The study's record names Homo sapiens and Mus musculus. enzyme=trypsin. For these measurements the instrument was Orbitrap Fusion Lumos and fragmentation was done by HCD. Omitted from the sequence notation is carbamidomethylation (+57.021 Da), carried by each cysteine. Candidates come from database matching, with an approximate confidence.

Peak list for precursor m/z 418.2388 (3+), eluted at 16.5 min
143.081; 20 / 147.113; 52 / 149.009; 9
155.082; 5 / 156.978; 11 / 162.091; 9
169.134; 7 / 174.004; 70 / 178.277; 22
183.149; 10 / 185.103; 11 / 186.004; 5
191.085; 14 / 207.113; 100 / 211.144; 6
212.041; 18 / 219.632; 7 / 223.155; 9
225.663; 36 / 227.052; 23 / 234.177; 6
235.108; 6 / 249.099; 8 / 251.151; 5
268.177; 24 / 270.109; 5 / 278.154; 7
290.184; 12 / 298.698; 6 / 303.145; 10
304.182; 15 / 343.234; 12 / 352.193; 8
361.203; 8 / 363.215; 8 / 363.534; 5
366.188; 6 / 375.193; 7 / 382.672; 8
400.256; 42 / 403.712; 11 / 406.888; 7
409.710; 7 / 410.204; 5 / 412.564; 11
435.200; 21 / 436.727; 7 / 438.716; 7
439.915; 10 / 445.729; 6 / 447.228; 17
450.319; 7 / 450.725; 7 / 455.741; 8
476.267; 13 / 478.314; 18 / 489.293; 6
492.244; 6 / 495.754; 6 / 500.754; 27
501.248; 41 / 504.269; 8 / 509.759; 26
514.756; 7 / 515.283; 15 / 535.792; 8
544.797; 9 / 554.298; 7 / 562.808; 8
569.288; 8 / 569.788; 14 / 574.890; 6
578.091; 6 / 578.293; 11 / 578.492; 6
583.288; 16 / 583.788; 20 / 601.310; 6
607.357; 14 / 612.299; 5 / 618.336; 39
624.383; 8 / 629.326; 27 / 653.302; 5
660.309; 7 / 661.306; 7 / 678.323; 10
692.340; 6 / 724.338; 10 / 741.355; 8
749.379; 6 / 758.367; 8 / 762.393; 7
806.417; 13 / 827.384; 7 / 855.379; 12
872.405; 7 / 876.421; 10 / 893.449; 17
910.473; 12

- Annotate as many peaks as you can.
  147.113: y1
268.177: b2-NH3
270.109: int DGP
304.182: b5-NH3^2
343.234: y3
361.203: b6-NH3^2
400.256: y4
412.564: parent-NH3^3
447.228: b8-NH3^2
455.741: b8^2
478.314: b4-NH3
495.754: b9-NH3^2
504.269: b9^2
515.283: y5
544.797: b10-H2O^2
554.298: y10-NH3^2
562.808: y10^2
607.357: b5-NH3
612.299: y6-NH3
624.383: b5
629.326: y6
758.367: y7
893.449: b8-NH3
910.473: b8

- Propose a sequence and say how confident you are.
  KRPLENDGPVK (0.99)

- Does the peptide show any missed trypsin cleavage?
  1, on the C-terminal side of K1.